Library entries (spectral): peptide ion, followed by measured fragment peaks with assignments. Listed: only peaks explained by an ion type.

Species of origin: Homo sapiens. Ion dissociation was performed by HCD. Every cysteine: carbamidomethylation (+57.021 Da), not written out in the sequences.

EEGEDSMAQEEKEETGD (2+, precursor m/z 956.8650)
134.0443 | 134 [y1];
159.0764 | 400 [internal TG];
187.0712 | 636 [internal EG];
191.0665 | 293 [y2];
203.0661 | 91 [internal DS];
231.0977 | 292 [a2];
241.0821 | 453 [b2-H2O];
259.0927 | 407 [b2];
284.0871 | 80 [internal GED-H2O];
292.1136 | 585 [y3];
298.1033 | 220 [b3-H2O];
302.0990 | 389 [internal GED];
387.1889 | 197 [internal EEK];
427.1448 | 292 [b4-H2O];
488.2368 | 83 [internal KEET];
542.1720 | 403 [b5-H2O];
629.2048 | 669 [b6-H2O];
647.2201 | 153 [b6];
660.2870 | 83 [y6-H2O];
678.2940 | 774 [y6];
760.2452 | 212 [b7-H2O];
807.3430 | 668 [y7];
811.3153 | 81 [b14(2+)];
831.2794 | 275 [b8-H2O];
849.2954 | 212 [b8];
918.3661 | 184 [y8-H2O];
936.3777 | 612 [y8];
977.3531 | 140 [b9];
1046.4178 | 82 [y9-H2O];
1047.4175 | 513 [y9-NH3];
1064.4332 | 456 [y9];
1117.4688 | 169 [y10-H2O];
1135.4752 | 999 [y10];
1266.5131 | 234 [y11];
1353.5375 | 188 [y12];
1363.5350 | 87 [b12];
1468.5746 | 215 [y13];
1603.6261 | 155 [b14-H2O];
1621.6215 | 181 [b14]
Confidence: 99%

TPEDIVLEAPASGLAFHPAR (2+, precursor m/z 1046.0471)
171.1128 | 29 [a2];
175.1187 | 35 [y1];
199.1077 | 55 [b2];
213.1595 | 18 [internal IV];
227.1024 | 53 [internal PE];
310.1401 | 23 [b3-H2O];
328.1469 | 42 [b3];
328.1845 | 22 [internal DIV];
342.1292 | 255 [internal PED];
343.2085 | 189 [y3];
358.1614 | 18 [internal EDI];
425.1655 | 49 [b4-H2O];
443.1768 | 353 [b4];
455.2132 | 163 [internal PEDI];
480.2671 | 97 [y4];
528.2662 | 170 [a5];
538.2498 | 104 [b5-H2O];
554.2819 | 138 [internal PEDIV];
556.2610 | 291 [b5];
562.3039 | 21 [y11(2+)];
610.3063 | 37 [y5-NH3];
627.3359 | 124 [y5];
637.3192 | 120 [b6-H2O];
655.3293 | 223 [b6];
698.3731 | 58 [y6];
740.4214 | 31 [a7];
750.4039 | 61 [b7-H2O];
768.4120 | 85 [b7];
868.4749 | 68 [y8];
879.4448 | 49 [b8-H2O];
897.4527 | 69 [b8];
950.4840 | 67 [b9-H2O];
955.5093 | 56 [y9];
968.4921 | 75 [b9];
1026.5476 | 35 [y10];
1037.5377 | 17 [precursor-NH3(2+)];
1106.5706 | 34 [y11-NH3];
1123.5996 | 999 [y11];
1176.6238 | 16 [y12-H2O];
1177.6296 | 17 [y12-H2O M+1];
1194.6370 | 496 [y12];
1305.6583 | 27 [y13-H2O];
1323.6785 | 360 [y13];
1436.7617 | 351 [y14];
1535.8311 | 189 [y15];
1648.9072 | 24 [y16];
1748.8875 | 23 [b17]
Confidence: 99%

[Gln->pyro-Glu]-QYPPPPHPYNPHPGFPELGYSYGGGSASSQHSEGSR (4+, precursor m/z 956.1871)
110.0715 | 190 [H immonium];
136.0762 | 664 [Y immonium];
207.1246 | 107 [internal PH-CO];
235.1200 | 172 [internal PH];
319.1732 | 288 [y3];
336.6563 | 102 [y6(2+)];
372.1566 | 663 [b3];
469.2118 | 188 [b4];
487.7208 | 190 [y9(2+)];
523.2375 | 192 [y10(2+)];
535.2480 | 423 [y5];
623.7778 | 182 [y13(2+)];
652.2889 | 374 [y14(2+)];
672.3093 | 510 [y6];
704.8320 | 218 [b12(2+)];
733.8129 | 183 [y15(2+)];
800.3726 | 367 [b7];
805.3611 | 239 [y24(3+)];
805.7001 | 641 [y24(3+) M+1];
855.3986 | 432 [b15(2+)];
887.3927 | 424 [y8];
887.6605 | 219 [y34(4+)];
887.9066 | 792 [y34(4+) M+1];
888.1633 | 594 [y34(4+) M+2];
888.4082 | 999 [y34(4+) M+3];
951.6995 | 139 [precursor-H2O(4+)];
951.9289 | 401 [precursor-NH3(4+)];
952.1764 | 452 [precursor-NH3(4+) M+1];
974.4310 | 424 [y9];
1008.1141 | 202 [b29(3+)];
1024.9934 | 169 [b18(2+)];
1045.4728 | 266 [y10];
1048.4646 | 237 [y21-NH3(2+)];
1053.5056 | 359 [b19(2+)];
1056.9744 | 649 [y21(2+)];
1118.5215 | 175 [y32(3+)];
1135.0320 | 100 [b20(2+)];
1150.8707 | 300 [y33(3+)];
1169.5419 | 270 [b21-H2O(2+)];
1174.5292 | 444 [b10];
1178.5544 | 176 [b21(2+)];
1207.5436 | 576 [y24(2+)];
1246.5532 | 207 [y13];
1303.5583 | 450 [y14];
1380.6222 | 193 [b26-NH3(2+)];
1408.6508 | 562 [b12];
1553.6809 | 100 [y16]
Confidence: 99%

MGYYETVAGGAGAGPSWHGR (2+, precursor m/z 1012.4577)
110.0718 | 86 [H immonium];
136.0760 | 896 [Y immonium];
175.1197 | 178 [y1];
232.1412 | 131 [y2];
293.1140 | 63 [internal YE];
299.1396 | 286 [internal YY-CO];
327.1343 | 135 [internal YY];
352.1330 | 275 [b3];
369.1994 | 116 [y3];
565.2493 | 65 [internal PSWHG];
727.2767 | 108 [b6-H2O];
739.3626 | 105 [y6];
796.3833 | 224 [y7];
826.3485 | 115 [b7-H2O];
867.4221 | 92 [y8];
924.4384 | 215 [y9];
1052.5017 | 139 [y11];
1109.5273 | 671 [y12];
1180.5653 | 999 [y13];
1279.6277 | 205 [y14];
1380.6741 | 305 [y15];
1509.7167 | 80 [y16]
Confidence: 99%

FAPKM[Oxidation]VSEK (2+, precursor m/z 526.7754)
120.0804 | 431 [F immonium];
129.1019 | 229 [y1-H2O];
130.0858 | 46 [y1-NH3];
147.1124 | 107 [y1];
191.1172 | 436 [a2];
219.1120 | 187 [b2];
226.1543 | 136 [internal PK];
258.1440 | 24 [y2-H2O];
276.1538 | 22 [y2];
363.1865 | 43 [y3];
369.1958 | 41 [y6(2+)];
373.1913 | 19 [internal PKM[Oxidation]];
385.7229 | 320 [y7-CH4SO(2+)];
408.7182 | 53 [y7-H2O(2+)];
409.2128 | 17 [y7-NH3(2+)];
417.7218 | 999 [y7(2+)];
421.2403 | 66 [y8-CH4SO(2+)];
453.2403 | 196 [y8(2+)];
462.2560 | 33 [y4];
472.2567 | 33 [internal PKM[Oxidation]V];
494.7750 | 117 [precursor-CH4SO(2+)];
545.2931 | 84 [y5-CH4SO];
559.2877 | 28 [internal PKM[Oxidation]VS];
591.2784 | 12 [y5-H2O];
609.2883 | 117 [y5];
673.3878 | 49 [y6-CH4SO];
688.3325 | 64 [internal PKM[Oxidation]VSE];
690.3599 | 11 [b6];
737.3835 | 124 [y6];
770.4383 | 252 [y7-CH4SO];
816.4241 | 23 [y7-H2O];
834.4371 | 430 [y7];
841.4705 | 19 [y8-CH4SO];
905.4701 | 28 [y8]
Confidence: 99%